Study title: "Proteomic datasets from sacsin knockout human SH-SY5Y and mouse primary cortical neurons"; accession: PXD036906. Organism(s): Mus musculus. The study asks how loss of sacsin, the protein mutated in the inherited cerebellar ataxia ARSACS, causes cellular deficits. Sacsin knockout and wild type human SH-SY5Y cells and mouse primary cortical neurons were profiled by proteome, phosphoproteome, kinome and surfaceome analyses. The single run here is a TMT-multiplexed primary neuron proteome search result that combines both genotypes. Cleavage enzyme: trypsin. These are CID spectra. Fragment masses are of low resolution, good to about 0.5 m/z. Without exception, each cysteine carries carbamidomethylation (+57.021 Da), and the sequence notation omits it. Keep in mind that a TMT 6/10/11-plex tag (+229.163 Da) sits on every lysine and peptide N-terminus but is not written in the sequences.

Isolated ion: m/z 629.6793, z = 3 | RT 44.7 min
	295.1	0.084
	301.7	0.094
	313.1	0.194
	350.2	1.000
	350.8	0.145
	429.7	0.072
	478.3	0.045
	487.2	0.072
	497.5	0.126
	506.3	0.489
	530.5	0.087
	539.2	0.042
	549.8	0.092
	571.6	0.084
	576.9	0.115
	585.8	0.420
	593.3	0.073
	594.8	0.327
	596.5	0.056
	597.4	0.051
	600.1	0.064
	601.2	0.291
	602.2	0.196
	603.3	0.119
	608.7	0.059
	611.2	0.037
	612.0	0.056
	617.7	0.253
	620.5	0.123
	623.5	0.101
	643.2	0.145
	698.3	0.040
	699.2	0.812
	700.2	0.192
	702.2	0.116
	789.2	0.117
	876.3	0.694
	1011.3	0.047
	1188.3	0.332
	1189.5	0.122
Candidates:
* GTSQVSSPSQPPEK, probability 90%
PTMs: only the fixed ones
Explained intensity: 73%
Backbone bonds with an ion: 6 of 13
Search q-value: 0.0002
Protein match: [F-actin]-monooxygenase MICAL3 (Mical3, Q8CJ19)
Protein positions: 1148-1161
Measured neutral mass: 1886.016 Da
Residues the ladder does not order: G1-V5, P8-S9, P12-K14
Identified fragments:
y4²⁺ 350.2
y4 699.2
b7 876.3
y7²⁺ 506.3
b10-H2O²⁺ 585.8
b10 1188.3
b10²⁺ 594.8
y3 602.2
y4 iso1 700.2
b11²⁺ or y10²⁺ 643.2
b10 iso1 1189.5
b6 789.2
b5 702.2
parent-H2O³⁺ 623.5
y3²⁺ 301.7
y8²⁺ 549.8
b9²⁺ 530.5
y9²⁺ 593.3
b7-H2O²⁺ 429.7
y7 1011.3
b8-H2O²⁺ 478.3